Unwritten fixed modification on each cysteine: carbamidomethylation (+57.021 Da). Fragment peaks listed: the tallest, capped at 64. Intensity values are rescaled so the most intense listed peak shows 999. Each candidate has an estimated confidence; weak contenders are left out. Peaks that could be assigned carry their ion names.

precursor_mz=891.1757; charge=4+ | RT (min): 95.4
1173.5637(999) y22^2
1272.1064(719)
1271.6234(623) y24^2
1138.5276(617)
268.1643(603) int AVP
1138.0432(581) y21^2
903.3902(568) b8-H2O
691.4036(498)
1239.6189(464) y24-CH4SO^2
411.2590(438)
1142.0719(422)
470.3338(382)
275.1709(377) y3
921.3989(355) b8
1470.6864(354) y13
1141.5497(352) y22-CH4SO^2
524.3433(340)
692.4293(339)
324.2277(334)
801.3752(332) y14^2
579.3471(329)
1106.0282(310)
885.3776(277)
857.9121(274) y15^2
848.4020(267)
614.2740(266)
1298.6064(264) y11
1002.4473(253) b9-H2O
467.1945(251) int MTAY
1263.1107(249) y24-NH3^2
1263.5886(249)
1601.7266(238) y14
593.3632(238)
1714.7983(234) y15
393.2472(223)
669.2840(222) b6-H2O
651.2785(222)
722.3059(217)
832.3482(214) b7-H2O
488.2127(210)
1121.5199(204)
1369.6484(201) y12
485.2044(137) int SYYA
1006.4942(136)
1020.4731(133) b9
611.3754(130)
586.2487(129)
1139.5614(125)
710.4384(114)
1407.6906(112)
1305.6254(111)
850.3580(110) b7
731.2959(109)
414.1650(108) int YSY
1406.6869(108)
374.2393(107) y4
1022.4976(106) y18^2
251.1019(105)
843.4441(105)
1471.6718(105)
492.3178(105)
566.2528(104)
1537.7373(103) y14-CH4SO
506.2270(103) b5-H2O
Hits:
  TATYSYYAVPVAGSSDTLLMTAYM(ox)TNRNEVAGK (0.90)
Modifications: oxidation on M24 | Molecular formula: C155H241N39O53S2 | Precursor error: -1.9 ppm | Intensity explained: 51% | Cleavages seen: 13 of 32 | Protein match: Levansucrase (ftf, P11701) | Residues: 572-604 | Species: Streptococcus mutans | Precursor neutral mass: 3560.674 Da | Order not shown by the fragments: T1-Y7, P10-V11, G13-S15, D16-L18, Y23-E29, A31-K33

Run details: The sample is from Streptococcus mutans serotype C. The digestion used trypsin. What were the spectra measured on? Q Exactive HF.